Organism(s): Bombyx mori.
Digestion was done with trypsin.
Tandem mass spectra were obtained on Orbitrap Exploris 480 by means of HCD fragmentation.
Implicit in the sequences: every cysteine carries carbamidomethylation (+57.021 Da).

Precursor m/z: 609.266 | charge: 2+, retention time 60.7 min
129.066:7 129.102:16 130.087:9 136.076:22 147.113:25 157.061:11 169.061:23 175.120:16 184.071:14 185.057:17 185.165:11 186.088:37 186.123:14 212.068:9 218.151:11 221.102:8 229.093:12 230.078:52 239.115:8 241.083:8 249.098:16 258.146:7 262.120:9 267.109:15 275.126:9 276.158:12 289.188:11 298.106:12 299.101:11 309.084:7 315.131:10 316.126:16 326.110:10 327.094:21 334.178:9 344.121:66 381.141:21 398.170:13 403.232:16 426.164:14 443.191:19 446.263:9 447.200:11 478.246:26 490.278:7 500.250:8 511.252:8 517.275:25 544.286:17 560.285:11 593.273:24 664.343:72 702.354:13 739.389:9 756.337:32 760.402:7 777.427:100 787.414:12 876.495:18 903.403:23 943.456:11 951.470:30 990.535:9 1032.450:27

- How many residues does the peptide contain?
  A total of 10 residues.

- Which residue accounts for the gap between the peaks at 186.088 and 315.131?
  The separation is 129.043, consistent with glutamate (E) at residue mass 129.043.

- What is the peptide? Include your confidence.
  GQEFYDAMTR, probability 99%

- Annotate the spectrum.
    175.12 y1
  478.25 y4
  593.27 y5
  756.34 y6
  903.40 y7
  1032.45 y8
  186.09 b2
  315.13 b3
  169.06 b2-NH3
  298.11 b3-NH3
  136.08 Imm-Y

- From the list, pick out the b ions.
  b2 and b3.

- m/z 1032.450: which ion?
  What appears at m/z 1032.450 is y8, namely the last 8 residues (EFYDAMTR), charge 1+.

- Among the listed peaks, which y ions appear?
  y1, y4, y5, y6, y7 and y8.